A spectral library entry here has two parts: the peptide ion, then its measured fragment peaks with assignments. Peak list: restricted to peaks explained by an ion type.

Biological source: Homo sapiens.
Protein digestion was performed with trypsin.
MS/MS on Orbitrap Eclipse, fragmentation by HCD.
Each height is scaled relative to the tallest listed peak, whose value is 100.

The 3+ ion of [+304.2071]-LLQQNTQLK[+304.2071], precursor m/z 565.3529
212.102 4 int(TQ-H2O)
216.097 7 int(NT)
230.112 5 int(TQ)
243.108 4 int(QN)
305.213 16 cleaved tag
326.145 9 int(QNT-H2O)
344.154 4 int(QNT)
390.302 11 a(1)+
418.297 61 b(1)+
451.318 100 y(1)+
503.387 5 a(2)+
531.381 74 b(2)+
631.443 6 a(3)+
659.439 59 b(3)+
675.433 14 y(3)-NH3+
692.460 14 y(3)+
787.496 23 b(4)+
793.508 15 y(4)+
884.510 5 b(5)-NH3+
889.541 4 y(5)-H2O+
901.540 12 b(5)+
907.551 6 y(5)+
Est. probability: 0.99

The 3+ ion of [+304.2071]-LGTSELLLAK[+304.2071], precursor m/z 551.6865
199.071 7 int(SE-H2O)
199.180 6 int(LL-CO)
217.082 4 int(SE)
227.175 3 int(LL)
305.214 11 cleaved tag
390.303 4 a(1)+
418.298 15 b(1)+
447.325 2 a(2)+
451.319 63 y(1)+
475.319 15 b(2)+
522.357 70 y(2)+
548.372 2 a(3)+
558.356 3 b(3)-H2O+
576.367 16 b(3)+
618.378 2 y(9)++
635.440 29 y(3)+
645.388 16 b(4)-H2O+
663.399 15 b(4)+
748.524 5 y(4)+
764.446 10 a(5)+
774.430 9 b(5)-H2O+
792.441 100 b(5)+
877.529 6 a(6)+
905.525 46 b(6)+
1018.608 9 b(7)+
Est. probability: 0.99

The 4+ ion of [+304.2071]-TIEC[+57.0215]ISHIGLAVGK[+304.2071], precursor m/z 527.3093
110.071 15 imm. H
226.163 13 y(1)++
254.673 5 y(2)++
304.208 4 y(3)++
305.213 15 cleaved tag
406.260 7 b(1)+
451.318 25 y(1)+
508.339 100 y(2)+
519.344 5 b(2)+
564.294 28 b(7)-H2O++
573.298 39 b(7)++
607.407 6 y(3)+
629.840 25 b(8)++
648.386 9 b(3)+
649.344 5 b(9)-H2O++
658.351 89 b(9)++
714.892 47 b(10)++
741.406 3 b(11)-H2O++
750.410 30 b(11)++
808.416 5 b(4)+
921.499 8 b(5)+
990.520 8 b(6)-H2O+
1008.530 23 b(6)+
Est. probability: 0.99